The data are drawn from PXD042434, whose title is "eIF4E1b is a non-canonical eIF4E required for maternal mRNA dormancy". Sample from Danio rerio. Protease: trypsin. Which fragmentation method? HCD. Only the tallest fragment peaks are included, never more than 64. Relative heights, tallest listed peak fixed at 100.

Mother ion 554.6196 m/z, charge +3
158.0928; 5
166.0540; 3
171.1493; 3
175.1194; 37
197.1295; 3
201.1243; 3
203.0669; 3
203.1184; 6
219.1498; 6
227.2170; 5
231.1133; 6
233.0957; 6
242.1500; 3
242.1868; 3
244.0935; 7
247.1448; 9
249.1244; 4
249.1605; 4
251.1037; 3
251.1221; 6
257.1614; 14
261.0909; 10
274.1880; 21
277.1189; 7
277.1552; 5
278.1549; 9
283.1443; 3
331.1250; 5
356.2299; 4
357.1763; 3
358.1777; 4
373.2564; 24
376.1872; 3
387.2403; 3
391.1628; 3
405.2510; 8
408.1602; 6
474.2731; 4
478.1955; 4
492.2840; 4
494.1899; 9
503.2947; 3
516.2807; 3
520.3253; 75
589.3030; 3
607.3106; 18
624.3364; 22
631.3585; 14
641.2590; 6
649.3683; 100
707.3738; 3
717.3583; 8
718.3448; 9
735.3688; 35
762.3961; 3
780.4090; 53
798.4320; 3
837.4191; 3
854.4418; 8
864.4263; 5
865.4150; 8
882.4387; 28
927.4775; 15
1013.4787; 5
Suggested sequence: KLYSDQFMEFVVR
ID confidence: 99%
Formula: C77H116N18O21S
Calculated mass: 1660.8283 Da
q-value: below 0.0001
Order taken from the database: K1-L2
Annotated peaks: 158.0928 (y1-17) | 175.1194 (y1) | 203.0669 (SD internal) | 219.1498 (FV-28 internal) | 233.0957 (ME-28 internal) | 242.1868 (b2) | 244.0935 (DQ internal) | 247.1448 (FV internal) | 249.1244 (EF-28 internal) | 249.1605 (LY-28 internal) | 251.1037 (YS internal) | 257.1614 (y2-17) | 261.0909 (ME internal) | 274.1880 (y2) | 277.1189 (EF internal) | 277.1552 (LY internal) | 331.1250 (SDQ internal) | 356.2299 (y3-17) | 358.1777 (EFV-18 internal) | 373.2564 (y3) | 376.1872 (EFV internal) | 387.2403 (b3-18) | 391.1628 (DQF internal) | 405.2510 (b3) | 408.1602 (FME internal) | 474.2731 (b4-18) | 478.1955 (SDQF internal) | 492.2840 (b4) | 494.1899 (YSDQ internal) | 503.2947 (y4-17) | 520.3253 (y4) | 589.3030 (b5-18) | 607.3106 (b5) | 631.3585 (y5-18) | 649.3683 (y5) | 707.3738 (a6) | 717.3583 (b6-18) | 718.3448 (b6-17) | 735.3688 (b6) | 762.3961 (y6-18) | 780.4090 (y6) | 854.4418 (a7) | 864.4263 (b7-18) | 865.4150 (b7-17) | 882.4387 (b7) | 927.4775 (y7) | 1013.4787 (b8)